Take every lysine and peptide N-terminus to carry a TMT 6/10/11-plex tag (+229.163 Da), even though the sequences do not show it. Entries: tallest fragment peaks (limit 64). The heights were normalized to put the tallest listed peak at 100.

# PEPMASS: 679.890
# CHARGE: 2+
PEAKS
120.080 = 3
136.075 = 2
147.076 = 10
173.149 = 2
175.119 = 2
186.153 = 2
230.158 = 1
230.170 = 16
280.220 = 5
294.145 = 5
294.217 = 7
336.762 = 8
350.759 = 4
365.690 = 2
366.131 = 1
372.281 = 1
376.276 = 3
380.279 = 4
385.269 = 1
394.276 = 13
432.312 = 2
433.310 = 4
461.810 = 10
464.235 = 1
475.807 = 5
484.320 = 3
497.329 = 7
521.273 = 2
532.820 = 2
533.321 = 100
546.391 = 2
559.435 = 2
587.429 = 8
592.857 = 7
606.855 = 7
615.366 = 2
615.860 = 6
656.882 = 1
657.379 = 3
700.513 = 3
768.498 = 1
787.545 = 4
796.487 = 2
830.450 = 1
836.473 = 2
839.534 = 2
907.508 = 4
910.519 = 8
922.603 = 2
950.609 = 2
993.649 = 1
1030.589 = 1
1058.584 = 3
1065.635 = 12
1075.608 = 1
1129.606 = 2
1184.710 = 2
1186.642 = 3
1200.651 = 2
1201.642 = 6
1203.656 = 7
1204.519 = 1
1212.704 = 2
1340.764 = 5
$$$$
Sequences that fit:
1. KLSYDFQ (high)
Chemical formula: C58[13C]8H101N11[15N]2O17; Calculated monoisotopic mass: 1357.7647 Da; Matched intensity: 53%; Cleavages seen: 6 of 6; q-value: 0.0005; Protein: Tryptophan--tRNA ligase, cytoplasmic (WARS1, A0A8C0MJL8); Protein's organism: Canis lupus; Measured neutral mass: 1357.765 Da; Order not shown by the fragments: none
Fragment assignments: 147.076 -> y1 +Q; 294.145 -> y2 +F; 587.429 -> b1 +K; 700.513 -> b2 +L; 787.545 -> b3 +S; 950.609 -> b4 +Y; 475.807 -> b4^2; 1065.635 -> b5 +D; 533.321 -> b5^2; 1212.704 -> b6 +F; 606.855 -> b6^2; 559.435 -> a1; 1184.710 -> a6; 366.131 -> int(SYD); 120.080 -> immonium F; 136.075 -> immonium Y; 230.170 -> whole tag

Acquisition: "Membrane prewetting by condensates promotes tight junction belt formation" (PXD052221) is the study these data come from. The sample comes from Canis lupus familiaris. Time-resolved APEX2 proximity proteomics of ZO-1 in MDCK-II cells after a calcium switch, to follow how tight junction composition changes during belt assembly. Samples are compared with the calcium-depleted state (time zero) using TMT10plex labelling. The sample: strain: MDCK-II. The enzyme used for digestion was trypsin. Spectra from Orbitrap Fusion Lumos.